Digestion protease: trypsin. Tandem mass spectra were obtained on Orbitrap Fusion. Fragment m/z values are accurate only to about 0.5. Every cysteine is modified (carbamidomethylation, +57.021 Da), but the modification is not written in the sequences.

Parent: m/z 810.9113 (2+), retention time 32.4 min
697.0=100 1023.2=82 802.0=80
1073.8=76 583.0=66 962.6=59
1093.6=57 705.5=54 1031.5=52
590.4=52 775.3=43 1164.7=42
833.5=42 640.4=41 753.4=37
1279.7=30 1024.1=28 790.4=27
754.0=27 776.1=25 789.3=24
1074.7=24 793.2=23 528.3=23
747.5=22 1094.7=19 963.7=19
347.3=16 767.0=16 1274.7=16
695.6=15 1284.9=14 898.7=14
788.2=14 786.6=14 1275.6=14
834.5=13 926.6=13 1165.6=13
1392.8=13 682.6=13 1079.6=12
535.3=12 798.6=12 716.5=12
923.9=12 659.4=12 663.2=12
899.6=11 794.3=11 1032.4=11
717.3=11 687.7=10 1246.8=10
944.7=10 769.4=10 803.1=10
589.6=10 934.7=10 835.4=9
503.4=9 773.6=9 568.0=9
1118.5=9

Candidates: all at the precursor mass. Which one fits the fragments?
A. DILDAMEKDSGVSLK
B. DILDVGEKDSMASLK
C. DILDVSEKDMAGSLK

Option A. Count of matched b and y ions: 20 for A, 9 for B and 9 for C.

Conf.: 99%
Matched peaks:
m/z 347.3: y3
m/z 503.4: y5
m/z 528.3: b5
m/z 583.0: y11^2+
m/z 590.4: y6
m/z 640.4: y12^2+
m/z 659.4: b6
m/z 697.0: y13^2+
m/z 705.5: y7
m/z 753.4: y14^2+
m/z 802.0: precursor-H2O^2+
m/z 833.5: y8
m/z 834.5: y8 isotope
m/z 962.6: y9
m/z 963.7: y9 isotope
m/z 1031.5: b9
m/z 1032.4: b9 isotope
m/z 1093.6: y10
m/z 1094.7: y10 isotope
m/z 1118.5: b10
m/z 1164.7: y11
m/z 1165.6: y11 isotope
m/z 1274.7: b12
m/z 1275.6: b12 isotope
m/z 1279.7: y12
m/z 1392.8: y13